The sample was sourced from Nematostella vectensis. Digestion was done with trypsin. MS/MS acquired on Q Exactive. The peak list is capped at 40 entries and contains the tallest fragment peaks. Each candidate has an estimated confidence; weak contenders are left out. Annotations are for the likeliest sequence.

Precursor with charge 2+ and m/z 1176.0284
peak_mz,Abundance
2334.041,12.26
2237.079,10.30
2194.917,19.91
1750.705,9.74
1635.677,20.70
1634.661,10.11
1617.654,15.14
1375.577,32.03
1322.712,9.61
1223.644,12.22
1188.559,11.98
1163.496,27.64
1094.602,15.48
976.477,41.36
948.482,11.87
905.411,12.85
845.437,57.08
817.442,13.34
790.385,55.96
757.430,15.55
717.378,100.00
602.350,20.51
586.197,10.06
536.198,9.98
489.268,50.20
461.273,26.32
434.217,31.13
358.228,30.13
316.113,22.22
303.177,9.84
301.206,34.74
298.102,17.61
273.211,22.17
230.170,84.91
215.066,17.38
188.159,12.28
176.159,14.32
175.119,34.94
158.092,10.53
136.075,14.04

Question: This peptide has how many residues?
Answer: Peptide length = 19 residues.

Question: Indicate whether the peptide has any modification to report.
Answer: Modified: yes (a TMT 6/10/11-plex tag on the N-terminus).

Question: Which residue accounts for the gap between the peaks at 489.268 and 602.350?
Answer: Difference 113.082, in line with leucine or isoleucine (L/I) (residue mass 113.084).

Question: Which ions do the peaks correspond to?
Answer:
- y1-NH3, 158.09
- y1, 175.12
- tag ion, 230.17
- a1, 273.21
- b1, 301.21
- y3, 303.18
- b2, 358.23
- y4, 434.22
- a3, 461.27
- b3, 489.27
- internal PDEED, 586.20
- b4, 602.35
- b5, 717.38
- y7, 790.39
- a6, 817.44
- b6, 845.44
- y8, 905.41
- a7, 948.48
- b7, 976.48
- y10, 1163.50
- b9, 1188.56
- y12, 1375.58
- y14-NH3, 1617.65
- y14, 1634.66

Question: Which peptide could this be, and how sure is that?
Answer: [TMT6plex]-AGMLDQMPDEEDNIEMAGR
ID confidence: near certain

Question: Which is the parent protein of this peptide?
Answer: Neuroglian (NEMVEDRAFT_v1g240518, A7RT95), residues 1267 to 1285.

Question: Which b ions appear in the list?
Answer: b1, b2, b3, b4, b5, b6, b7 and b9.